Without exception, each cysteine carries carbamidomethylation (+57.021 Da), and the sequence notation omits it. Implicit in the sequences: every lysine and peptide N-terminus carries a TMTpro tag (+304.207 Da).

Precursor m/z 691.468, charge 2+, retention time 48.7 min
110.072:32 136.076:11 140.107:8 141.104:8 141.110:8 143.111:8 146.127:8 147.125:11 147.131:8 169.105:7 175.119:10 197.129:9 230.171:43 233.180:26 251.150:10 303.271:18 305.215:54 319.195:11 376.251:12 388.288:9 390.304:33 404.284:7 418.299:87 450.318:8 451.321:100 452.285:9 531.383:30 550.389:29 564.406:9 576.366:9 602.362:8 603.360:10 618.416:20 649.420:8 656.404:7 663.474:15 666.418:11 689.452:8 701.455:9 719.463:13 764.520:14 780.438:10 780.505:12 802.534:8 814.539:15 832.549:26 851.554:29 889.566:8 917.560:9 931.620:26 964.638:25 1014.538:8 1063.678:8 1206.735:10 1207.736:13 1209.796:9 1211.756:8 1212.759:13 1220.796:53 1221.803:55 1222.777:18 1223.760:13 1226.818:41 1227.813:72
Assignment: ILSTLVK
Confidence: favoured, 80%
Other possibilities: IISTIVK (outside chance, 15%)
Observed mass: 1380.921 Da
Matched peaks (first sequence): tag ion (305.215); a1+ (390.304); b1+ (418.299); y1+ (451.321); b2+ (531.383); y2+ (550.389); b3+ (618.416); y3+ (663.474); b4-H2O+ (701.455); b4+ (719.463); y4+ (764.520); b5-H2O+ (814.539); b5+ (832.549); y5+ (851.554); b6+ (931.620); y6+ (964.638)

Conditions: Species of origin: Homo sapiens. Sample conditions: material: cells; health: childhood B cell precursor acute lymphoblastic leukemia; extract: soluble protein after heat treatment; fraction: 57. The proteins underwent trypsin digestion. Fragment spectra were generated by HCD and measured on Q Exactive HF.